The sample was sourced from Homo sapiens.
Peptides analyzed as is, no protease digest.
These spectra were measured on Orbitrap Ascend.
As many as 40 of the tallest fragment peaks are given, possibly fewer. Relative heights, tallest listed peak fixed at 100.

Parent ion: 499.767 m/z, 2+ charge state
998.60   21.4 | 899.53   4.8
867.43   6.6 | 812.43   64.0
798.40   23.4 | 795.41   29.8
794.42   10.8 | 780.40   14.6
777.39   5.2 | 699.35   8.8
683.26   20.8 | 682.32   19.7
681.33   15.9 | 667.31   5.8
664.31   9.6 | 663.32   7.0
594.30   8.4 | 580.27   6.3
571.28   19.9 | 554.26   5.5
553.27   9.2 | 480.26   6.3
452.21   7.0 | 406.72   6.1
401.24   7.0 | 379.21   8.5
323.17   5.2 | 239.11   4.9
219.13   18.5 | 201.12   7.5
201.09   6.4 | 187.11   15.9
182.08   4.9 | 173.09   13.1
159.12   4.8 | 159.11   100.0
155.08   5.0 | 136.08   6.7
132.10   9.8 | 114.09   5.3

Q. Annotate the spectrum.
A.
mz,ion
132.10,y1+
219.13,y2+
571.28,y5+
699.35,y6+
812.43,y7+
406.72,y7++
187.11,b2+
780.40,b7+
867.43,b8+
114.09,y1-H2O+
201.12,y2-H2O+
553.27,y5-H2O+
554.26,y5-NH3+
681.33,y6-H2O+
682.32,y6-NH3+
794.42,y7-H2O+
795.41,y7-NH3+
159.11,a2+
239.11,int(HT)
379.21,int(IQH)
480.26,int(IQHT)

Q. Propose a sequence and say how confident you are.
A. SVIQHTNSL
Chance of being right: 99%
Other contenders: none close